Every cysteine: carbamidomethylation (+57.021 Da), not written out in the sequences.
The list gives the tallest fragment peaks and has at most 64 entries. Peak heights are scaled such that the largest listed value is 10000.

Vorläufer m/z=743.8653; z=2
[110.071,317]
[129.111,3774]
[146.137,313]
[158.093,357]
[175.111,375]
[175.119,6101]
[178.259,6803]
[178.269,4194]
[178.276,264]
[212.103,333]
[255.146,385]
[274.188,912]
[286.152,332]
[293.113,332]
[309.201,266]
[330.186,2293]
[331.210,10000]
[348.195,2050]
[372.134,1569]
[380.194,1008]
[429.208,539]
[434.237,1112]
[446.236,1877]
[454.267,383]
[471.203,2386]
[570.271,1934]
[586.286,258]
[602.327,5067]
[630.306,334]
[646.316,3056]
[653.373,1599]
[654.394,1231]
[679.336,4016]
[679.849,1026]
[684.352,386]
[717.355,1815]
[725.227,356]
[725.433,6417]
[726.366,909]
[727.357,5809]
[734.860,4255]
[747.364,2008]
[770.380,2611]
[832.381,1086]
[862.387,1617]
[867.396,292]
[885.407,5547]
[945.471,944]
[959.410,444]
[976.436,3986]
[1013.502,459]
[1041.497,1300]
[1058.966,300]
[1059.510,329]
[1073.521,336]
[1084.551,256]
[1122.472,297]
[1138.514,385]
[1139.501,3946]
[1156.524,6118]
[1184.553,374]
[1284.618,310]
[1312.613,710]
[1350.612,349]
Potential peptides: {"ERQQLDDGVN(deam)GVR": 0.99}
PTMs: deamidation on N10
Monoisotopic mass: 1485.7172 Da
Error: -0.8 ppm
Share of listed intensity explained: 46%
Backbone bonds with an ion: 10 of 12
Observed mass: 1485.716 Da
Order not fixed by the main ion series: E1-R2, G8-V9
Peaks accounted for: y3 331.21 | b10 1156.52 | y1 175.12 | b7 885.41 | y6 602.33 | p-18^2+ 734.86 | b10-17 1139.50 | b6 770.38 | y4 446.24 | y7 717.36 | b9 1041.50 | y8 832.38 | y9 945.47 | y2 274.19 | b12 1312.61 | y4-17 429.21 | a9 1013.50 | b10-18 1138.51 | y11-17 1184.55 | y1-17 158.09 | y10 1073.52 | b2 286.15 | a12 1284.62 | b7-18 867.40

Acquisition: This sample is of Rhizobium etli CFN 42 origin. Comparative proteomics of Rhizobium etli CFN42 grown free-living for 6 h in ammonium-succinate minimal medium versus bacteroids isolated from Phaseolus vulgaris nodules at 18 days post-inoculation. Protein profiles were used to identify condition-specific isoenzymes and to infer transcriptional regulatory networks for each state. The sample: strain: CFN42; material: free-living cells; setting: free-living culture; time: 6 h growth; medium: minimal medium with ammonium chloride and succinate. Digestion: trypsin. How were the spectra acquired? On LTQ, using HCD.